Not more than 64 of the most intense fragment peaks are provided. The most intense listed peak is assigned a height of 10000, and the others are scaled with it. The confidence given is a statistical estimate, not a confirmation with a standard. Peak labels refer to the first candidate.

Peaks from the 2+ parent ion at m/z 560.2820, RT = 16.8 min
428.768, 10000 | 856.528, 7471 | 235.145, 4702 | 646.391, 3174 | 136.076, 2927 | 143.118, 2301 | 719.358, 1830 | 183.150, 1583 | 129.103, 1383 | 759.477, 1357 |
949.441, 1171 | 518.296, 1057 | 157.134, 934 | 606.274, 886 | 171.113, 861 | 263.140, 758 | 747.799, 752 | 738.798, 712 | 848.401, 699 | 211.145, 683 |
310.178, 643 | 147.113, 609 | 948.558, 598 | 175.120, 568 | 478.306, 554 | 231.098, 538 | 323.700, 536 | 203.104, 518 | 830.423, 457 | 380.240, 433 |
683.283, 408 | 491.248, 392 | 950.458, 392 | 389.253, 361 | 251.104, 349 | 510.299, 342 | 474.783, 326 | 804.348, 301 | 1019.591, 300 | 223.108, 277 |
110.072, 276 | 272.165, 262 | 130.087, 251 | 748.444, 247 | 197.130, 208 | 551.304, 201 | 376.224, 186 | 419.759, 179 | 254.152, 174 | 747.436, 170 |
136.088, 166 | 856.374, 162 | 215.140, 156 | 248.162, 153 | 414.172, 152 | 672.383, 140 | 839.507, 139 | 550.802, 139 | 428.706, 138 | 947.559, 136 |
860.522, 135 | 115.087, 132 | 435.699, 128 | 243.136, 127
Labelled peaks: 147.113 is y1 | 248.162 is y2 | 376.224 is y3 | 491.248 is y4 | 606.274 is y5 | 719.358 is y6 | 848.401 is y7 | 949.441 is y8 | 171.113 is b2 | 272.165 is b3 | 129.103 is y1-H2O | 130.087 is y1-NH3 | 254.152 is b3-H2O | 143.118 is a2
Interpretation: GITELDDQTK (very strong, 99%)
Elemental formula: C46H78N12O20 | Monoisotopic mass: 1118.5455 Da | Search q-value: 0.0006 | Protein: DUF499 domain-containing protein (GFC01_12375, A0A6N7ISI3) | Position in protein: 325-334 | Precursor neutral mass: 1118.549 Da

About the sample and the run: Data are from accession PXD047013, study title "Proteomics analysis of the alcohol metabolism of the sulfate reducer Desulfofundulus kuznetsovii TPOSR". Sample: Desulfofundulus sp. TPOSR. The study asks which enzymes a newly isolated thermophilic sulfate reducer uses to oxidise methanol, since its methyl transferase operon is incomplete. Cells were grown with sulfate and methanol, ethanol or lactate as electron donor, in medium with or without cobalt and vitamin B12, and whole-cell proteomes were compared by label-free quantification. The sample: strain: TPOSR (DSM 110707); genome: GCF_011393055.1; material: cells; treatment: lactate (20 mM) as electron donor; time: mid-exponential phase. Protease used: trypsin. Mass spectrometer Orbitrap Exploris 480, fragmentation HCD.